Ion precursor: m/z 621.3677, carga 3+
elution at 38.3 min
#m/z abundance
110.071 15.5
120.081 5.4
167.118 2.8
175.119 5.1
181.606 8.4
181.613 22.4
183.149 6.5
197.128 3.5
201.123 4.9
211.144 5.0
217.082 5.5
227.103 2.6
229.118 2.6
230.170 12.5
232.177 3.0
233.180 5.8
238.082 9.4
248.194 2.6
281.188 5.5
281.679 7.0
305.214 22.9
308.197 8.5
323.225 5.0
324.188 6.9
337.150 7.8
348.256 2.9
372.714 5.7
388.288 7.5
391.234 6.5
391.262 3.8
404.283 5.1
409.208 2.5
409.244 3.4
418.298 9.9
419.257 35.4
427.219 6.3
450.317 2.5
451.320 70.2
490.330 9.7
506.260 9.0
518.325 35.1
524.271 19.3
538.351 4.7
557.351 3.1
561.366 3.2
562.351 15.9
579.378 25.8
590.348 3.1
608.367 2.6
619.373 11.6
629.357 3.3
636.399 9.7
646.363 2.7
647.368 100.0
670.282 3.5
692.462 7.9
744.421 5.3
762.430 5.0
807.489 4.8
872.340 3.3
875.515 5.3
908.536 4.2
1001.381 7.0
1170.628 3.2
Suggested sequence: [TMTpro]-NVEPPLTDLQK[TMTpro]
P(correct): 99%
Modified residues: a TMTpro tag on the N-terminus and a TMTpro tag on K11
Calculated monoisotopic mass: 1861.0806 Da
Mass error: +0.4 ppm
Taxon: Homo sapiens
Peak annotations: 183.149 (internal PL-CO) | 201.123 (internal VE-CO) | 211.144 (internal PL) | 217.082 (internal TD) | 227.103 (internal EP) | 229.118 (internal VE) | 281.679 (y2-NH3(2+)) | 305.214 (whole tag) | 308.197 (internal PPL) | 391.262 (a1) | 409.244 (internal PPLT) | 419.257 (b1) | 427.219 (internal PLTD) | 451.320 (y1) | 490.330 (a2) | 518.325 (b2) | 524.271 (internal PPLTD) | 561.366 (y2-H2O) | 562.351 (y2-NH3) | 579.378 (y2) | 608.367 (y8(2+)) | 619.373 (a3) | 629.357 (b3-H2O) | 647.368 (b3) | 692.462 (y3) | 744.421 (b4) | 807.489 (y4) | 908.536 (y5) | 1170.628 (b8)

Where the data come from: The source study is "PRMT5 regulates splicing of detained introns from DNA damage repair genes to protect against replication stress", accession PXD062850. Species sampled: Homo sapiens. Conditions of this sample: material: Merkel cell carcinoma cells. The enzyme used for digestion was trypsin. Instrument used: Orbitrap Eclipse. Fragmentation used: HCD.